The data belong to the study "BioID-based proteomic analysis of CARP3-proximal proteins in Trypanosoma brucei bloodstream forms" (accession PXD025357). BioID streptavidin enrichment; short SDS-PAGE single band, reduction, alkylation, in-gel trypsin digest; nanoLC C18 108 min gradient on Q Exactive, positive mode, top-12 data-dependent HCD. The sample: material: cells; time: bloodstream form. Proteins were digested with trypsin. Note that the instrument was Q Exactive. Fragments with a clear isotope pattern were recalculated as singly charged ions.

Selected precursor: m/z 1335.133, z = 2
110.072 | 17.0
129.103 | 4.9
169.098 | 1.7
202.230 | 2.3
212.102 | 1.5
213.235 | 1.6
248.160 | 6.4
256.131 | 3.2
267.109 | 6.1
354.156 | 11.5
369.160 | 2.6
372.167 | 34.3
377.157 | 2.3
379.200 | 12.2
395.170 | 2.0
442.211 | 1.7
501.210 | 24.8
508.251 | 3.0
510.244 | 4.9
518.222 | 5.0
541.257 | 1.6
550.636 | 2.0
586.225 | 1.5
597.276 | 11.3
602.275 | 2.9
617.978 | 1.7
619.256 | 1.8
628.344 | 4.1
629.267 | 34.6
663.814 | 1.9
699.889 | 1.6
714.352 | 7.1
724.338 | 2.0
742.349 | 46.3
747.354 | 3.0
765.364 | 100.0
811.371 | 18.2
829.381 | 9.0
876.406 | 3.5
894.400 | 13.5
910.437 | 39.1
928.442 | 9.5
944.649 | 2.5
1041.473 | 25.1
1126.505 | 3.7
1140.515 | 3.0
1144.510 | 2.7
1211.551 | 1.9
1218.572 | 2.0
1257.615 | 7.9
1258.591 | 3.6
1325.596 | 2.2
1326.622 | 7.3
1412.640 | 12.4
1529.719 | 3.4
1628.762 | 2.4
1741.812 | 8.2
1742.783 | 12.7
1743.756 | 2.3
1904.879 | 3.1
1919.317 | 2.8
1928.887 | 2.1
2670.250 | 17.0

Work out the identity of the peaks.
{"110.07": "H immonium", "129.10": "y1-H2O", "169.10": "internal-PA", "248.16": "y2", "256.13": "internal-PAS", "267.11": "internal-HE", "354.16": "b3-H2O", "372.17": "b3", "379.20": "y3", "501.21": "b4", "508.25": "internal-HEQL", "510.24": "y4", "597.28": "y5", "619.26": "internal-PASMMT", "629.27": "b5", "663.81": "b12-H2O++", "714.35": "a6", "724.34": "b6-H2O", "742.35": "b6", "747.35": "y7-H2O", "765.36": "y7", "811.37": "b7-H2O", "829.38": "b7", "876.41": "y8-H2O", "894.40": "y8", "910.44": "b8-H2O", "928.44": "b8", "1041.47": "y9", "1126.51": "b10-H2O", "1144.51": "b10", "1211.55": "b22++", "1257.62": "b11", "1326.62": "precursor-NH3++", "1412.64": "y13", "1529.72": "b14", "1628.76": "b15", "1741.81": "y16", "1904.88": "b17"}

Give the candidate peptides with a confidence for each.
{"AYHEQLSVSEISNAVFEPASMMTK": "99%"}